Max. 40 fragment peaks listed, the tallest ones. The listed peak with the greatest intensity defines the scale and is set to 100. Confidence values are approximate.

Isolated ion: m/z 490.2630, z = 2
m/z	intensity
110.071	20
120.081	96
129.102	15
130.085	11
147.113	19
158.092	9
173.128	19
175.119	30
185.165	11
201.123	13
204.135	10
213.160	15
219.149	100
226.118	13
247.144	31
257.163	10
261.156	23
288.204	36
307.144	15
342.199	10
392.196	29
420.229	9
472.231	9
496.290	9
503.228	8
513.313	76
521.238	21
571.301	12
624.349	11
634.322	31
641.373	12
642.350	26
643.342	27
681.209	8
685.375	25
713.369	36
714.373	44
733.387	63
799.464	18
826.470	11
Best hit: FVVLEMGGK
Posterior probability: 90%
Modified residues: none; Elemental formula: C45H74N10O12S; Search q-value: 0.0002; Protein: Zinc finger CCCH-type containing, antiviral 1 (ZC3HAV1, E1BCF8)
Identified fragments: y1 = 147.113, y2 = 204.135, y3 = 261.156, y4 = 392.196, y5 = 521.238, y6 = 634.322, y7 = 733.387, b2 = 247.144, y1-H2O = 129.102, y1-NH3 = 130.085, y5-H2O = 503.228, a2 = 219.149, internal-VL-CO = 185.165, internal-VL = 213.160, internal-VLE = 342.199, imm F = 120.081

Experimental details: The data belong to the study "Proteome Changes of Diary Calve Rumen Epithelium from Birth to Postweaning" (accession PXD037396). Source species: Bos taurus. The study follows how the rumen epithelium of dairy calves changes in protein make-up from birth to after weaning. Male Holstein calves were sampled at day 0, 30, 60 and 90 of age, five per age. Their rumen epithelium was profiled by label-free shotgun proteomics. The sample: strain: Holstein; material: rumen epithelium. Enzyme used for proteolysis: trypsin. Acquired on Q Exactive HF with HCD.